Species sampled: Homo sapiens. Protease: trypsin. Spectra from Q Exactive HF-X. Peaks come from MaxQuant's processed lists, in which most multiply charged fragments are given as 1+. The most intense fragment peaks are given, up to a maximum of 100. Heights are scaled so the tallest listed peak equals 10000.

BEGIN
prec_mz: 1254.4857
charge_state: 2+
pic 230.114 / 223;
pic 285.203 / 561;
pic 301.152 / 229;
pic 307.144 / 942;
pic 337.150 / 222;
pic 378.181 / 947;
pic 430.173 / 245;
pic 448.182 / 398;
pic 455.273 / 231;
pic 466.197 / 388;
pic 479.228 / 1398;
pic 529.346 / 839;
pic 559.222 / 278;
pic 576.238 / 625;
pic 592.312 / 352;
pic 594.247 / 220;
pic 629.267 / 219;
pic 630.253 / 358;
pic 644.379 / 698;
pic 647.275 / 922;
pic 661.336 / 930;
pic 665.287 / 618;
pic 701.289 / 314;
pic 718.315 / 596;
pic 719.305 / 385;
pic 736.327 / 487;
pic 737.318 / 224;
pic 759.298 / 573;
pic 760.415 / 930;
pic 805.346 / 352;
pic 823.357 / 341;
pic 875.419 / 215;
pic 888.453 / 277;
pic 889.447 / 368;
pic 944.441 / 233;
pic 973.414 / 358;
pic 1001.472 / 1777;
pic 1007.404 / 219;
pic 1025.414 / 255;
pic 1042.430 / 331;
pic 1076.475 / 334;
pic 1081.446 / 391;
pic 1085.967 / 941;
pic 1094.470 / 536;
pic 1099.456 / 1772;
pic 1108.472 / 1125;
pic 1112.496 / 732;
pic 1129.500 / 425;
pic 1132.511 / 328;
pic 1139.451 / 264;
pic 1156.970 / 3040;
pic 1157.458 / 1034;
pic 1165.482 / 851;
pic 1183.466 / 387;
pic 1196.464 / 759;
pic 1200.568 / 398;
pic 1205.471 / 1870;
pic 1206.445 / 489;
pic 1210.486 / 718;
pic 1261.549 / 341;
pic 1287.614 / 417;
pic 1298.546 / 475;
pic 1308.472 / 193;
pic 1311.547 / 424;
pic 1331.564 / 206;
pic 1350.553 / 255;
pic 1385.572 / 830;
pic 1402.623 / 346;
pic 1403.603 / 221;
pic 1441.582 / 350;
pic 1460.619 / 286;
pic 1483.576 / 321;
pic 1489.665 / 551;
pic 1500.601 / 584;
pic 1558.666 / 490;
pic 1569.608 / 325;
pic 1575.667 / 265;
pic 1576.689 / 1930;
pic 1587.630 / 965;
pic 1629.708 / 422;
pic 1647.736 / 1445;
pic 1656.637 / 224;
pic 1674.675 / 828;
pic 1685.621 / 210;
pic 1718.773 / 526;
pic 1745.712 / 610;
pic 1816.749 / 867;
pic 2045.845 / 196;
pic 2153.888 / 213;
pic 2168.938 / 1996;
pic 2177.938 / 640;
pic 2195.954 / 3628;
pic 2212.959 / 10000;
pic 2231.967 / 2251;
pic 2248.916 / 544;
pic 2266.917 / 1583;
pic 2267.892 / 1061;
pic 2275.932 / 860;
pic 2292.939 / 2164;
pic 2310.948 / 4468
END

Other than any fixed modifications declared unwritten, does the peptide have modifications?
Yes, modified as follows: phosphorylation on S16, phosphorylation on S19 and carbamidomethylation on C23.

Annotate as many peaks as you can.
307.144 -> y2 +C(+57.02)K; 378.181 -> y3 +A; 479.228 -> y4 +T; 592.312 -> y5 +L; 759.298 -> y6 +S(+79.97); 973.414 -> y8 +DV; 1483.576 -> y13; 1685.621 -> y15 +SD; 466.197 -> b5; 594.247 -> b6 +Q; 665.287 -> b7 +A; 736.327 -> b8 +A; 823.357 -> b9 +S; 1025.414 -> b11 +SD; 1183.466 -> b13 +SA; 1311.547 -> b14 +Q; 661.336 -> y6-H3PO4; 760.415 -> y7-H3PO4; 875.419 -> y8-H3PO4; 1042.430 -> y9-H3PO4; 1099.456 -> y10-H3PO4; 1308.472 -> y11-NH3; 1298.546 -> y12-H3PO4; 1385.572 -> y13-H3PO4; 1500.601 -> y14-H3PO4; 1587.630 -> y15-H3PO4; 1674.675 -> y16-H3PO4; 1745.712 -> y17-H3PO4; 1816.749 -> y18-H3PO4; 2045.845 -> y20-H3PO4; 448.182 -> b5-H2O; 576.238 -> b6-H2O; 647.275 -> b7-H2O; 718.315 -> b8-H2O; 719.305 -> b8-NH3; 805.346 -> b9-H2O; 1007.404 -> b11-H2O; 1165.482 -> b13-H2O; 1350.553 -> b15-H2O; 230.114 -> int. AAS; 301.152 -> int. TQA

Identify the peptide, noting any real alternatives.
* GGSYTQAASSDSAQGS(+79.97)DVS(+79.97)LTAC(+57.02)K - confident

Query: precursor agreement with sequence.
Since the calculated m/z is 1254.4853, the error works out to +0.3 ppm.